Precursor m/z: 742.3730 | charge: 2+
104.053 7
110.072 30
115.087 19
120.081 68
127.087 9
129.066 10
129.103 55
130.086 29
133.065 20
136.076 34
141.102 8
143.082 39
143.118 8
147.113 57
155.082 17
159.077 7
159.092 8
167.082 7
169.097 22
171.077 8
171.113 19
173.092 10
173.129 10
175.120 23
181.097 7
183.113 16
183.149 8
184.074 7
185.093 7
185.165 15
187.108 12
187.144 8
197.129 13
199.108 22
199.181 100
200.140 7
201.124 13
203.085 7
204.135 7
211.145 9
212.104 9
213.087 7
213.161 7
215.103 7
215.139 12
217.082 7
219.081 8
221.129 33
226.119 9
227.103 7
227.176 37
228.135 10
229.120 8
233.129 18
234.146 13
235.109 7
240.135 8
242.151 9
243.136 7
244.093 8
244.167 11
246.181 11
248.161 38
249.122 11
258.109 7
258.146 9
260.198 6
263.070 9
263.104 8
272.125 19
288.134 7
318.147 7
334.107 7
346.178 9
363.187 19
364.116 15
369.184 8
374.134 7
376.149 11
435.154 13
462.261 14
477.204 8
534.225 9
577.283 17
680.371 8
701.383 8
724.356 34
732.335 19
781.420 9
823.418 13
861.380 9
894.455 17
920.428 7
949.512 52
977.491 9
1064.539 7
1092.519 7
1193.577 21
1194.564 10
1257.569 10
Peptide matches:
1. IITDM(ox)AVFDVDTK [very strong, 99%]
Elemental formula: C65H106N14O23S | Calculated monoisotopic mass: 1482.7276 Da | Intensity explained: 39% | Residues whose order the peaks leave open: T3-M5
Annotation:
ion	m/z
immonium M	104.053
immonium F	120.081
y1-18	129.103
y1-17	130.086
y1	147.113
a2	199.181
b2	227.176
y2	248.161
M(ox)AV internal	318.147
DM(ox)A internal	334.107
y3	363.187
TDM(ox) internal	364.116
TDM(ox)A internal	435.154
y4	462.261
ITDM(ox) internal	477.204
y5	577.283
y6	724.356
y7	823.418
y8	894.455
y9-64	977.491
y10-64	1092.519
y11-64	1193.577
y11	1257.569

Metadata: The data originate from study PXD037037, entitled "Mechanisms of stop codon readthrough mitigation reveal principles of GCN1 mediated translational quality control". Organisms in this study: Caenorhabditis elegans and Homo sapiens. Proteins were proteolysed with trypsin. The mass spectrometer used was Q Exactive HF, with HCD as the fragmentation method.